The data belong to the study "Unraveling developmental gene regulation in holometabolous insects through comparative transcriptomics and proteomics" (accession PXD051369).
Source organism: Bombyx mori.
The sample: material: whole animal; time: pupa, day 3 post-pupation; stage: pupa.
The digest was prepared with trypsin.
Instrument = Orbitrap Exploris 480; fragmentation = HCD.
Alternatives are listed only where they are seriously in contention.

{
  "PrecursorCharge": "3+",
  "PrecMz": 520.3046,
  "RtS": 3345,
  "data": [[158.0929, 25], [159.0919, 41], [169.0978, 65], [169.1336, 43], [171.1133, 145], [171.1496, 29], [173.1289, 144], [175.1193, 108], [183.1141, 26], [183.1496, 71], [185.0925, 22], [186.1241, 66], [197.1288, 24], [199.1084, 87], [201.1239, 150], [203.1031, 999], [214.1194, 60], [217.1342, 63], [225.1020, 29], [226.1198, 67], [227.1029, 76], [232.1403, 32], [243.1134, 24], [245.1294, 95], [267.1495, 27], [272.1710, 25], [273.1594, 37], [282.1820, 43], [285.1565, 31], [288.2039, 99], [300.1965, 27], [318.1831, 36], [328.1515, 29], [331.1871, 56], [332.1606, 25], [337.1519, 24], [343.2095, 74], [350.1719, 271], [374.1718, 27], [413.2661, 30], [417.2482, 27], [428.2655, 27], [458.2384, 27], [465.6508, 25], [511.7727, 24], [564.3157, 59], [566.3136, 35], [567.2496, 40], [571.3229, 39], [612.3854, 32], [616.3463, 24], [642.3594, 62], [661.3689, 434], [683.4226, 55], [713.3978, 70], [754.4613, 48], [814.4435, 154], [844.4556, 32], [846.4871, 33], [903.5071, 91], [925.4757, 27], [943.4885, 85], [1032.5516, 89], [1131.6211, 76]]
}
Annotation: 158.0929 (y1-NH3), 175.1193 (y1), 288.2039 (y2), 331.1871 (y5++), 374.1718 (int PFE), 417.2482 (y3), 564.3157 (y4), 566.3136 (y9++), 661.3689 (y5), 846.4871 (y6), 903.5071 (y7), 1032.5516 (y8), 1131.6211 (y9)
Possible sequences:
  KVTVVEGK[+57.0215]PFELR - 90%
Modifications: carbamidomethylation on K8
Theoretical neutral mass: 1557.8879 Da
Bond coverage: 9 of 12
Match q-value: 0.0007
Residues whose order the peaks leave open: K1-V4